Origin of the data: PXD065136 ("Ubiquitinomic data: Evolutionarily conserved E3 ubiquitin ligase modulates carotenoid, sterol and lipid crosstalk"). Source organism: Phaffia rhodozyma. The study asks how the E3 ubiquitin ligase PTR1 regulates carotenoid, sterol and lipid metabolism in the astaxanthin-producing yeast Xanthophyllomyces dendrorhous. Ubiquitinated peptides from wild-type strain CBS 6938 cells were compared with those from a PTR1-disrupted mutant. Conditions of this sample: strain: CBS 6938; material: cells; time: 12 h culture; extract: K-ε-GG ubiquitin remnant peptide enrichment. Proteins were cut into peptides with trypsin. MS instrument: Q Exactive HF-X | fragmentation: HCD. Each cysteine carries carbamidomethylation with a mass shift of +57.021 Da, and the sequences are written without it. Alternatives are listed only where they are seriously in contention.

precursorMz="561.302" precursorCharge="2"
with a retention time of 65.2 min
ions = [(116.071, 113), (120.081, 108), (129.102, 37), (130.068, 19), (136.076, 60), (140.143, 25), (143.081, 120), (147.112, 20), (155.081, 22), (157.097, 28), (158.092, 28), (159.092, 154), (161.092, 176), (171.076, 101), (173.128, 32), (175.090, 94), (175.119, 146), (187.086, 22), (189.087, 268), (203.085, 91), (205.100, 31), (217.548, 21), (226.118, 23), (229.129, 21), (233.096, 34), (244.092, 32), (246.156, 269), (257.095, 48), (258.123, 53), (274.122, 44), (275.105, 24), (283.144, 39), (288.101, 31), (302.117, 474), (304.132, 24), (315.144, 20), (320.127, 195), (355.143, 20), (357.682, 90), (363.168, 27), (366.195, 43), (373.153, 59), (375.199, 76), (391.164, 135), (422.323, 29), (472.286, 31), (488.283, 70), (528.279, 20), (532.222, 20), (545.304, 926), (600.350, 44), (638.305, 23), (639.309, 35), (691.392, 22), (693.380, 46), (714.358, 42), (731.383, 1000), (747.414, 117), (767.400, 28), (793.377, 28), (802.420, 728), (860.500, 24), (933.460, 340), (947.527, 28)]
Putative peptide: SSSIFQSPIR
Confidence: 90%
Mods: none | Calculated mass: 1120.5877 Da | Matched intensity: 8% | Bonds covered: 6 of 9 | Protein match: Bromodomain (A0A0F7SGJ3) | Protein's organism: Phaffia rhodozyma | Residues the ladder does not order: S7-I9
Fragment annotation:
120.08 imm F
158.09 y1-NH3
175.12 y1
244.09 b3-H2O
472.29 y4
600.35 y5
747.41 y6
860.50 y7
947.53 y8